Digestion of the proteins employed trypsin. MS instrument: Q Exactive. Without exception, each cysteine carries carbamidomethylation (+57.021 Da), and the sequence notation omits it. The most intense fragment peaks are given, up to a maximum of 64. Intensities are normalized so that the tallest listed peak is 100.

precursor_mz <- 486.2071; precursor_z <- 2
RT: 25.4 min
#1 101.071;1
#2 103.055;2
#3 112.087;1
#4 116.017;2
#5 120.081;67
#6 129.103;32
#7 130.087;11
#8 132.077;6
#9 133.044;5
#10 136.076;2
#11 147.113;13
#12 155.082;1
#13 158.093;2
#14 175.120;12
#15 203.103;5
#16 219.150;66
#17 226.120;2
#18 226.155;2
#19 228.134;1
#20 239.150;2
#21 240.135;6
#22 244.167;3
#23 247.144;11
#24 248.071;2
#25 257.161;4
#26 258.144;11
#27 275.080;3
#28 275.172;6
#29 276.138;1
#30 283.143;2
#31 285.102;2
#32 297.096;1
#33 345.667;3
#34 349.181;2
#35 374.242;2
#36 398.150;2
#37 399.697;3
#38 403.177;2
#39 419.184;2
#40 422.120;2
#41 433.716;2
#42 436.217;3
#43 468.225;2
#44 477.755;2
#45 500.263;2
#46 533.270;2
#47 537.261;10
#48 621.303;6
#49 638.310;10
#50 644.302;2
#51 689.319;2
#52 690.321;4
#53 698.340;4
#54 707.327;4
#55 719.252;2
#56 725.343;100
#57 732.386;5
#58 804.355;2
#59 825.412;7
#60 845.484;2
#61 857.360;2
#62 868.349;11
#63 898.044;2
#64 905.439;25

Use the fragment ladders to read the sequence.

The precursor, m/z 486.2071 with charge state 2+, has neutral mass 970.400 Da.

y series, reading in from the C-terminus, initial value water plus a proton (19.018):
y1 147.113: +128.095 = K
y2 275.172: +128.059 = Q
y(n) 857.360: +582.188 = residues left unassigned
Whole peptide (MH+) minus the last y ion: 114.05 = N

b ions in order from the N-terminus, measured from a proton (1.007):
b2 275.080: +274.073 = a mass that would fit C(+57.02) + N
b3 422.120: +147.040 = M(+15.99)

Given the precursor mass, the b ion at 275.080 and the y ion at 857.360 break bonds that are 160.03 apart: C(+57.02)
Given the precursor mass, the b ion at 422.120 and the y ion at 275.172 break bonds that are 275.12 apart: a mass that would fit F + Q, or K + M(+15.99)

Together the steps give NCM[+15.9949]<gap 275.12>QK, with each open stretch written as its mass.

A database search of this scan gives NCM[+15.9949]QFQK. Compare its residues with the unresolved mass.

275.12: QF, 275.127 by calculation
Its calculated mass is 970.400 Da, and the precursor gives 970.400.

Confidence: firm, 98%
Assigned peaks: 101.071 is imm Q; 120.081 is imm F; 129.103 is y1-H2O; 130.087 is y1-NH3; 133.044 is imm C(cam); 147.113 is y1; 257.161 is y2-H2O; 258.144 is y2-NH3; 275.080 is b2; 275.172 is y2; 422.120 is b3; 533.270 is y4-NH3; 857.360 is y6